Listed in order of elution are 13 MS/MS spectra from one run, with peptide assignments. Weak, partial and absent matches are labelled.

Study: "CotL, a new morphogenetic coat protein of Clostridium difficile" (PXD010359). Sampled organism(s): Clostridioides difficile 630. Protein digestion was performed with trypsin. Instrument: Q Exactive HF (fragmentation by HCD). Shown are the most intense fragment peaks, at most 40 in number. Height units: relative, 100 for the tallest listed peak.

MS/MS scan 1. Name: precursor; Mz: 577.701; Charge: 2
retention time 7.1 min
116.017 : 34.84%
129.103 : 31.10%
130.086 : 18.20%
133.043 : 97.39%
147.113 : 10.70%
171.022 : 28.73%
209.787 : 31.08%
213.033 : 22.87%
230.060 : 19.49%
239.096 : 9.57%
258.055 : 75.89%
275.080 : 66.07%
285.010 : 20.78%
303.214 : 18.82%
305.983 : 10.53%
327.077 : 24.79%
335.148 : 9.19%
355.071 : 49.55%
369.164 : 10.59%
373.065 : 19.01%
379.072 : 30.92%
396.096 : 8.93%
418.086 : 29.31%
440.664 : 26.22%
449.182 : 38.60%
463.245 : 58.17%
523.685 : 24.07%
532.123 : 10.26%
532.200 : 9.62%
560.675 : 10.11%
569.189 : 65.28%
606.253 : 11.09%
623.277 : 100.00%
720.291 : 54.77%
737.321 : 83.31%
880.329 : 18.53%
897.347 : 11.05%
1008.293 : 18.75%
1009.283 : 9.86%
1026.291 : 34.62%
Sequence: C[+39.9949]NC[+57.0215]NC[+57.0215]C[+57.0215]RK (leaning, 75%); none of these (doubtful, 25%)
Neutral mass: 1153.387 Da
Peak assignments:
116.02  a1
129.10  y1-H2O
130.09  y1-NH3
133.04  C(cam) immonium
147.11  y1
230.06  a2
258.06  b2
275.08  internal NC[+57.0215]
303.21  y2
369.16  y5++
418.09  b3
440.66  y6-NH3++
449.18  y6++
463.25  y3
569.19  p-NH3++
606.25  y4-NH3
623.28  y4
720.29  y5-NH3
737.32  y5
880.33  y6-NH3
897.35  y6
1008.29  b7

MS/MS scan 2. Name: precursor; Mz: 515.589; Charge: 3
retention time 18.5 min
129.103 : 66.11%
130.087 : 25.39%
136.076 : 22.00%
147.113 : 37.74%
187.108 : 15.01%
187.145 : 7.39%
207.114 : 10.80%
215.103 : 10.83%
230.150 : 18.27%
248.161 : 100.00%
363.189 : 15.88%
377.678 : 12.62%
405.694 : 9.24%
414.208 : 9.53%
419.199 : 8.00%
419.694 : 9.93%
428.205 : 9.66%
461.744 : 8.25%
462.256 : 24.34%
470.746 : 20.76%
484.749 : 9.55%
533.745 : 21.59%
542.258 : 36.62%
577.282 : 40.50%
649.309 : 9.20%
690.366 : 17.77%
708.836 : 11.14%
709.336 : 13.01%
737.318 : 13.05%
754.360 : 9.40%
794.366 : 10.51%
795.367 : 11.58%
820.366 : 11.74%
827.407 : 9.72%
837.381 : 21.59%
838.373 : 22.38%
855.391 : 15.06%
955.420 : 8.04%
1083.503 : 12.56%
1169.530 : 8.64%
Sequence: KEREN[-17.0265]GGTLDVDTK (leaning, 70%); none of these (doubtful, 30%)
Neutral mass: 1543.745 Da
Peak assignments:
129.10  y1-H2O
130.09  y1-NH3
147.11  y1
187.11  internal DV-CO
215.10  internal DV
230.15  a2
248.16  y2
363.19  y3
377.68  b7++
419.20  b8-H2O++
419.69  b8-NH3++
428.21  b8++
462.26  y4
484.75  b9++
533.75  b10-NH3++
542.26  b10++
577.28  y5
649.31  b12++
690.37  y6
708.84  y13++
709.34  y13++ 13C
737.32  b7-NH3
754.36  b7
827.41  a8
837.38  b8-H2O
838.37  b8-NH3
855.39  b8
1083.50  b10

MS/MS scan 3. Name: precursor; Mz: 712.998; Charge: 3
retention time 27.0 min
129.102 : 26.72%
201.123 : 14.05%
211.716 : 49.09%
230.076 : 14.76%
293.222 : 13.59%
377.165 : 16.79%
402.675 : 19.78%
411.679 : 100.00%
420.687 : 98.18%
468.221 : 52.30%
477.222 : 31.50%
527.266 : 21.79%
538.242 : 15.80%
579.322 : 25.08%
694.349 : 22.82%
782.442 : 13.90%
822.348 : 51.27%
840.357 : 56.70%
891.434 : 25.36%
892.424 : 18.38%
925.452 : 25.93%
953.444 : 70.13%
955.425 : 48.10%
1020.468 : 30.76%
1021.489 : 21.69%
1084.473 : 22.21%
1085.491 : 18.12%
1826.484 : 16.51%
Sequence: HREDNTSIVENM[+15.9949]DEFRK with an M+1 precursor (confident, 99%)
Intensity explained: 77%
Bond coverage: 8 of 16
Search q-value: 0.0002
Neutral mass: 2135.972 Da (M+1 peak)
Peak assignments:
129.10  y1-H2O
201.12  internal SI
230.08  internal DN
377.17  b6++
411.68  b7-H2O++
420.69  b7++
468.22  b8-H2O++
477.22  b8++
538.24  b4
579.32  y4
694.35  y5
822.35  b7-H2O
840.36  b7
891.43  y7-CH4SO
953.44  b8
955.43  y7
1020.47  y8-CH4SO
1084.47  y8

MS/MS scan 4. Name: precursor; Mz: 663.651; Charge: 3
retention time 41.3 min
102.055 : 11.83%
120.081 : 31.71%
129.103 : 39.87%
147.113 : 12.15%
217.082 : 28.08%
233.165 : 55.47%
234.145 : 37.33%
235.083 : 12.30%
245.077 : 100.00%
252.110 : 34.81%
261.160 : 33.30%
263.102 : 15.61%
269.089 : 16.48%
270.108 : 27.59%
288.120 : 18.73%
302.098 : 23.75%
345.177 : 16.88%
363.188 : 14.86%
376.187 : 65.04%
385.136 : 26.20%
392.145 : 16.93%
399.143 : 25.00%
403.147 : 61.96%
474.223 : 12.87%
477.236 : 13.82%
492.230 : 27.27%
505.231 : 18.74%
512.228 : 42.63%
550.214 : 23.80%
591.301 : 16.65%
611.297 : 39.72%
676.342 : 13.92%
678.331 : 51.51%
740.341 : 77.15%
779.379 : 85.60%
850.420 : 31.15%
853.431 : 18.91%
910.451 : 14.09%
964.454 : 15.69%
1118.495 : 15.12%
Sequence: NHM[+15.9949]LVEIGNNATSVEESK with an M+1 precursor (confident, 99%)
Intensity explained: 56%
Bond coverage: 16 of 17
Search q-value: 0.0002
Neutral mass: 1987.931 Da (M+1 peak)
Peak assignments:
102.06  E immonium
129.10  y1-H2O
147.11  y1
217.08  internal ES
234.15  y2
235.08  b2-NH3
252.11  b2
345.18  y3-H2O
363.19  y3
399.14  b3
474.22  y4-H2O
492.23  y4
512.23  b4
591.30  y5
611.30  b5
676.34  b6-CH4SO
678.33  y6
740.34  b6
779.38  y7
850.42  y8
853.43  b7
910.45  b8
964.45  y9
1118.50  y11-NH3

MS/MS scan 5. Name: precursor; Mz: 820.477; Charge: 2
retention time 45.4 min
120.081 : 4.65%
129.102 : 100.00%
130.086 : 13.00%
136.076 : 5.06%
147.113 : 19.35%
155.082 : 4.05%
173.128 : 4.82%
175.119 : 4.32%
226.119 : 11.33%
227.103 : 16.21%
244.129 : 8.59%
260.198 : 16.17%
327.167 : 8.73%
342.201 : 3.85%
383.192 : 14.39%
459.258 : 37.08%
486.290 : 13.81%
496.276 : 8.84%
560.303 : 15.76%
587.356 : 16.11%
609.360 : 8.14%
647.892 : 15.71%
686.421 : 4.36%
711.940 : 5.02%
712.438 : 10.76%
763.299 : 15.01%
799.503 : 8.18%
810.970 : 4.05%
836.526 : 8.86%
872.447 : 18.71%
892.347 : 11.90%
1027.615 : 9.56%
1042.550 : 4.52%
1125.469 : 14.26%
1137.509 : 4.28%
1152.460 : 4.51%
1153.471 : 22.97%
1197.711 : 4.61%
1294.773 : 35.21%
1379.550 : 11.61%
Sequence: TDKPGIDIIVKPNTK with an M+1 precursor (confident, 99%)
Intensity explained: 60%
Bond coverage: 9 of 14
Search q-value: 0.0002
Neutral mass: 1638.939 Da (M+1 peak)
Peak assignments:
129.10  y1-H2O
130.09  y1-NH3
147.11  y1
327.17  b3-H2O
342.20  internal IDI
383.19  internal PGID
459.26  y4
496.28  internal PGIDI
587.36  y5
609.36  internal PGIDII
647.89  y12++
686.42  y6
711.94  y13++
712.44  y13++ 13C
799.50  y7
810.97  p-H2O++
1027.62  y9
1197.71  y11
1294.77  y12

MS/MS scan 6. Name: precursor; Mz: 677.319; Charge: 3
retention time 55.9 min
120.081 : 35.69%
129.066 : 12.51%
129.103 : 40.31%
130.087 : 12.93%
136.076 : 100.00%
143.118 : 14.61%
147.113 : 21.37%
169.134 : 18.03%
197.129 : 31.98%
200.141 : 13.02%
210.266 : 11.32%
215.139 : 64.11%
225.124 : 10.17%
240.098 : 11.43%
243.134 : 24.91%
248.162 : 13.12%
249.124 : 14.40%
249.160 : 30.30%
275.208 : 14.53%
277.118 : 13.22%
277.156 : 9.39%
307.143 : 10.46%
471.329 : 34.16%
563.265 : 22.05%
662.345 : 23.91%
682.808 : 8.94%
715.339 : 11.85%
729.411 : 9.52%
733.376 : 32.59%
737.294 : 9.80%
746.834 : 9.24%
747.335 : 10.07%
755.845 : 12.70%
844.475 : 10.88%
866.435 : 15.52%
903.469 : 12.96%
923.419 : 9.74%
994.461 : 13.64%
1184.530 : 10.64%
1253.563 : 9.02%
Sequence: ELYIEQDDFM[+15.9949]EEPVKK with an M+1 precursor (leaning, 80%); none of these (doubtful, 20%)
Neutral mass: 2028.935 Da (M+1 peak)
Peak assignments:
120.08  F immonium
129.10  y1-H2O
130.09  y1-NH3
136.08  Y immonium
147.11  y1
169.13  internal PV-CO
197.13  internal PV
215.14  a2
225.12  b2-H2O
243.13  b2
249.16  internal LY-CO
275.21  y2
277.16  internal LY
471.33  y4
682.81  y11-NH3++
729.41  y6
746.83  y12-H2O++
747.34  y12-NH3++
755.85  y12++
1253.56  y10

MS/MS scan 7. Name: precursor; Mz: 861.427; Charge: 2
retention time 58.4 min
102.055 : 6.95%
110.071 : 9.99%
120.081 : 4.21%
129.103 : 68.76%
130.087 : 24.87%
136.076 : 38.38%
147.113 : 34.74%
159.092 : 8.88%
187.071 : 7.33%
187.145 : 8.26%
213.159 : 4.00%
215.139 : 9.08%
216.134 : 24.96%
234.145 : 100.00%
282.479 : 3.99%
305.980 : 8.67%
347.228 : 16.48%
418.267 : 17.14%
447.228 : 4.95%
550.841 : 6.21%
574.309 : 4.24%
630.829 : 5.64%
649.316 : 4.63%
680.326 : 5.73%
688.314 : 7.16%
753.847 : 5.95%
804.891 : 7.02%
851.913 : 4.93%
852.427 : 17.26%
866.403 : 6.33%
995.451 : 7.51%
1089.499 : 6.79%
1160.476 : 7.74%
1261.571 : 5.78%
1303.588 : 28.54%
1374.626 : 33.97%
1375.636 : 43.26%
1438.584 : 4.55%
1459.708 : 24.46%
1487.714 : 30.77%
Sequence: LTMDEIREEGEAISK with an M+1 precursor (fairly confident, 90%)
Intensity explained: 73%
Bond coverage: 6 of 14
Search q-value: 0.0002
Neutral mass: 1720.839 Da (M+1 peak)
Peak assignments:
102.06  E immonium
129.10  y1-H2O
130.09  y1-NH3
147.11  y1
187.07  internal EG
187.15  a2
215.14  b2
216.13  y2-H2O
234.15  y2
347.23  y3
418.27  y4
630.83  y11++
851.91  p-H2O++
1303.59  b11
1374.63  b12
1375.64  b12 13C
1459.71  a13
1487.71  b13

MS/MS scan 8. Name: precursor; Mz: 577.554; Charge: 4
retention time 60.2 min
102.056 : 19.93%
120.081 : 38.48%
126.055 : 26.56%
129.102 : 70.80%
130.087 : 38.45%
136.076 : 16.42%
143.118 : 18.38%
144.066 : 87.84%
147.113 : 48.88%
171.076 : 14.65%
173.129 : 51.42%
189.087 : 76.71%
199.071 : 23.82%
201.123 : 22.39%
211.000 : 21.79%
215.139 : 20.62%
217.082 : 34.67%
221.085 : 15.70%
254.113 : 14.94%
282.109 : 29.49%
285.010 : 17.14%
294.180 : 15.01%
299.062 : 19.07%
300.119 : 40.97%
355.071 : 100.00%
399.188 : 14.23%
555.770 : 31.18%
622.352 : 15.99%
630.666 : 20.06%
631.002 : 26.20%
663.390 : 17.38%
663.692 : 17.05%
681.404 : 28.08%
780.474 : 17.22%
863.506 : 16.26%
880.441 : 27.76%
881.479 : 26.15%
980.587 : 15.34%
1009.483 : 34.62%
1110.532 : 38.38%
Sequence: DTTVLRPNISVTEEEKEAFK with an M+1 precursor (fairly confident, 90%)
Intensity explained: 57%
Bond coverage: 9 of 19
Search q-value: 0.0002
Neutral mass: 2306.187 Da (M+1 peak)
Peak assignments:
102.06  E immonium
120.08  F immonium
129.10  y1-H2O
130.09  y1-NH3
147.11  y1
173.13  internal TV-CO
189.09  a2
199.07  b2-H2O
201.12  internal TV
217.08  b2
294.18  y2
300.12  b3-H2O
399.19  b4-H2O
555.77  y9++
622.35  y5
630.67  y16+++
631.00  y16+++ 13C
663.69  y17+++
880.44  y7
1009.48  y8
1110.53  y9

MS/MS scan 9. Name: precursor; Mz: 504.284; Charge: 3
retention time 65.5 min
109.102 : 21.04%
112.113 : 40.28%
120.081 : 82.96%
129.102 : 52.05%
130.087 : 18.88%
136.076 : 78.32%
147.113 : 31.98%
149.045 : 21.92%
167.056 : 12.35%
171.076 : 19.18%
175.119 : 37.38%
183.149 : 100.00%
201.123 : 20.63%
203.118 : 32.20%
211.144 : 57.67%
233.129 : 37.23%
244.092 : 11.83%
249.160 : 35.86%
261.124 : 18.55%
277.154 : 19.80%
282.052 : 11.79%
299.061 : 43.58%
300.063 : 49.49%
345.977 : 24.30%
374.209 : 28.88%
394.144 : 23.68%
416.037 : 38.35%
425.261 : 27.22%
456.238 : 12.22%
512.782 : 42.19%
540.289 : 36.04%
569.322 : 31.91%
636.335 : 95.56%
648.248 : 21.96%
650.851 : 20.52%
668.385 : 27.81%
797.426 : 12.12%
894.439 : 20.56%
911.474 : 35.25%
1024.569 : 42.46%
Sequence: [+26.0157]-LAYILNEKDLHR (leaning, 80%); none of these (doubtful, 20%)
Neutral mass: 1509.830 Da
Peak assignments:
112.11  a1
136.08  Y immonium
175.12  y1
183.15  a2
211.14  b2
244.09  internal NE
249.16  internal YI-CO
277.15  internal YI
374.21  b3
425.26  y3
456.24  y7++
512.78  y8++
540.29  y4
569.32  y9++
650.85  y10++
668.39  y5
797.43  y6
894.44  y7-NH3
911.47  y7

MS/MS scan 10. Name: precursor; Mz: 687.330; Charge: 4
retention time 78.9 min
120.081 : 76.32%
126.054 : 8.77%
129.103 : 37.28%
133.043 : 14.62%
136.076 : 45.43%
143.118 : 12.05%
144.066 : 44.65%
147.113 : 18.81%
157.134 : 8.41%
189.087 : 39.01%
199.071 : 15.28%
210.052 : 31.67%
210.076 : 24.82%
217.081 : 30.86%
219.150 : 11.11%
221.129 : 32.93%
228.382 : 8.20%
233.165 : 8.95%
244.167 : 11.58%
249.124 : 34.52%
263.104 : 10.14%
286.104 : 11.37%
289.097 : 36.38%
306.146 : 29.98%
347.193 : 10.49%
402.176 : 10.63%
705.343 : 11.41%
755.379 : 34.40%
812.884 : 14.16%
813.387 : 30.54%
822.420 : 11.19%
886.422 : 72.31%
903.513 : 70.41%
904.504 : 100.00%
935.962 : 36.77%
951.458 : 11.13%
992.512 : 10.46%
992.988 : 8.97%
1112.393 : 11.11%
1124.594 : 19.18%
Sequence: DTSGLC[+57.0215]QIVFDTDVDKEAFEKAEK with an M+1 precursor (fairly confident, 90%)
Intensity explained: 44%
Bond coverage: 9 of 23
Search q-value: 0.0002
Neutral mass: 2745.291 Da (M+1 peak)
Peak assignments:
120.08  F immonium
129.10  y1-H2O
133.04  C(cam) immonium
147.11  y1
189.09  a2
199.07  b2-H2O
217.08  b2
286.10  b3-H2O
347.19  y3
755.38  y13++
812.88  y14++
813.39  y14++ 13C
822.42  y7
886.42  y15++
935.96  y16++
992.51  y17++

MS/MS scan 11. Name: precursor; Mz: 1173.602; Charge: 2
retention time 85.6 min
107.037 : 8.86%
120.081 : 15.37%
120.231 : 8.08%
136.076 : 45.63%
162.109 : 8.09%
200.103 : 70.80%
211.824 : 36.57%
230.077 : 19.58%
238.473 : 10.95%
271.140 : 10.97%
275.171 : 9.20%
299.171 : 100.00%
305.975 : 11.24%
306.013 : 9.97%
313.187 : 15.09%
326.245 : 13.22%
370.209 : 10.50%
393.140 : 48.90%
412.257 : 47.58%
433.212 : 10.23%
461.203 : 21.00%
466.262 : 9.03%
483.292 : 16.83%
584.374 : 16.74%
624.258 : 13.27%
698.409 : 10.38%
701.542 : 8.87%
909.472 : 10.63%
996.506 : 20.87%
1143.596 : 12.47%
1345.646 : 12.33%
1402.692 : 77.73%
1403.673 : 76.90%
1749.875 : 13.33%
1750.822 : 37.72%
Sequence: AQVLIAPAMNTN[+0.9840]MYENPIVQK (doubtful, 35%); AQVLIAPAMN[+0.9840]TNMYENPIVQK (doubtful, 35%); AQVLIAPAMNTNMYENPIVQK with an M+1 precursor (doubtful, 5%); none of these (doubtful, 25%)
Either deamidation, or the instrument picked a heavier isotope.
Neutral mass: 2345.189 Da
Peak assignments under the best match:
136.08  Y immonium
200.10  b2
275.17  y2
299.17  b3
326.25  internal VLI
412.26  b4
584.37  y5
698.41  y6
1750.82  y15

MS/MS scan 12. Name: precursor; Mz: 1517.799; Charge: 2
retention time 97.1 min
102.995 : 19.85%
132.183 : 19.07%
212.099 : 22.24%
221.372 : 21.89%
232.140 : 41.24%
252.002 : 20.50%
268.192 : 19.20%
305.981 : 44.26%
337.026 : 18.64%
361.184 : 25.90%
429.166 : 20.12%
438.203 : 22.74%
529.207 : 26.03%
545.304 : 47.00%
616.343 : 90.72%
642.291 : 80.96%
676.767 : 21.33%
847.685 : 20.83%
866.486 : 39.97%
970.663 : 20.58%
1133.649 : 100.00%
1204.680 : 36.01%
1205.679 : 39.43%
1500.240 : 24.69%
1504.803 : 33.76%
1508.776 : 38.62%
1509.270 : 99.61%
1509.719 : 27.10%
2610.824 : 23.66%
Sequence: QTGC[+57.0215]VLLASGSVQEVADIAPVAHLAAIEGR with an M+2 precursor (tentative, 60%); none of these (tentative, 40%)
Neutral mass: 3033.583 Da (M+2 peak)
Peak assignments:
232.14  y2
361.18  y3
529.21  b5-NH3
545.30  y5
616.34  y6
642.29  b6-NH3
866.49  y8
1133.65  y11
1204.68  y12
1205.68  y12 13C

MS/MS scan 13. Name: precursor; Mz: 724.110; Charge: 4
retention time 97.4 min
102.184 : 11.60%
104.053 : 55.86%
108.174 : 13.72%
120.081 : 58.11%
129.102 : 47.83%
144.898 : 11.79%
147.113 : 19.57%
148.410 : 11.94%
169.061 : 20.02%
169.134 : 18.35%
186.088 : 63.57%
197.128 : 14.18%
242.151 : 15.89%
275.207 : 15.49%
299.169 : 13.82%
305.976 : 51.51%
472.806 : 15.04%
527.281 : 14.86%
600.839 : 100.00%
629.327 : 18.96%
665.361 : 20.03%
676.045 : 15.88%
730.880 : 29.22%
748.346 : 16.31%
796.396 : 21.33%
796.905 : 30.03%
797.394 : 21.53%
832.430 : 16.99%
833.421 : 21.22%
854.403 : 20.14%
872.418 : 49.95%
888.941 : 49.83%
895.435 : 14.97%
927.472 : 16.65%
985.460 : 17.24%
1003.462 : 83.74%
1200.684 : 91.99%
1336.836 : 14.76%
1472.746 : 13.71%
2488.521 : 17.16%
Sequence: SPVM[+15.9949]VVADGMIGQMMEPVEFRAPEKK with an M+1 precursor (fairly confident, 85%); none of these (doubtful, 15%)
Intensity explained: 73%
Bond coverage: 10 of 25
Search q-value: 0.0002
Neutral mass: 2892.411 Da (M+1 peak)
Peak assignments:
104.05  M immonium
120.08  F immonium
129.10  y1-H2O
147.11  y1
169.13  internal PV-CO
186.09  internal GQ
197.13  internal PV
242.15  y4-H2O++
275.21  y2
299.17  internal IGQ
600.84  y10++
629.33  b6
665.36  y11++
730.88  y12++
796.40  y13++
796.91  y13++ 13C
797.39  b8-H2O
854.40  b9-H2O
872.42  b9
888.94  y15++
1003.46  b10
1200.68  y10